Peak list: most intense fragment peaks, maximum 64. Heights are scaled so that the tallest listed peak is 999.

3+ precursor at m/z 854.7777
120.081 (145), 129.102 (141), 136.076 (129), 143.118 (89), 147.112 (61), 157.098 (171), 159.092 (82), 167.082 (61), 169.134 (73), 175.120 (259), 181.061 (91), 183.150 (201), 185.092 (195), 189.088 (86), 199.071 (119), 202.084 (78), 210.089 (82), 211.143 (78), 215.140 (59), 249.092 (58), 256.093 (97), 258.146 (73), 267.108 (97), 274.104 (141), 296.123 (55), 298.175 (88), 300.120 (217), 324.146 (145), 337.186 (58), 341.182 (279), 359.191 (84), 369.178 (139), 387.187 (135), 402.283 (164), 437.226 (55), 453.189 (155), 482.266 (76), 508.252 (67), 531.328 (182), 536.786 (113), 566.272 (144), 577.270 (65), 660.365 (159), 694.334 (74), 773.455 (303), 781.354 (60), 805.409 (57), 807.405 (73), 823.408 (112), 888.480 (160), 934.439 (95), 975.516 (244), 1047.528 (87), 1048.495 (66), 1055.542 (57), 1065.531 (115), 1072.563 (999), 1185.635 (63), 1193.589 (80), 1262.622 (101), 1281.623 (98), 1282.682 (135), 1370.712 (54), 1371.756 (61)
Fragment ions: [(175.120, "y1"), (402.283, "y3"), (531.328, "y4"), (660.365, "y5"), (773.455, "y6"), (888.480, "y7"), (975.516, "y8"), (1072.563, "y9"), (536.786, "y9(2+)"), (1185.635, "y10"), (1282.682, "y11"), (274.104, "b3"), (387.187, "b4"), (823.408, "b7"), (1065.531, "b9"), (1193.589, "b10"), (1055.542, "y9-17"), (199.071, "b2-18"), (256.093, "b3-18"), (369.178, "b4-18"), (482.266, "b5-18"), (805.409, "b7-18"), (934.439, "b8-18"), (1047.528, "b9-18"), (1262.622, "b11-18"), (189.088, "a2"), (359.191, "a4"), (157.098, "internal-SP-28"), (167.082, "internal-SP-18"), (183.150, "internal-PL-28"), (185.092, "internal-SP"), (211.143, "internal-PL"), (258.146, "internal-SGI"), (267.108, "internal-HE"), (298.175, "internal-SPL"), (300.120, "internal-PSD"), (324.146, "internal-WH"), (437.226, "internal-IWH"), (453.189, "internal-WHE"), (508.252, "internal-HELQ"), (566.272, "internal-IWHE"), (159.092, "imm W")]
Best hit: ESGIIWHELQSPLPSDLEEVKR, near certain, 99%
PTMs: none | Molecular formula: C114H180N30O37 | Intensity explained: 76% | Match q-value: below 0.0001 | Protein's organism: Proteus mirabilis | Neutral mass: 2561.311 Da

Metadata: Organisms in this study: Candida albicans and Proteus mirabilis HI4320. Conditions of this sample: strain: HI4320; medium: KBM cell culture medium; treatment: none (unconditioned medium); time: 5 h. Protein cleavage by trypsin. Run on Q Exactive HF.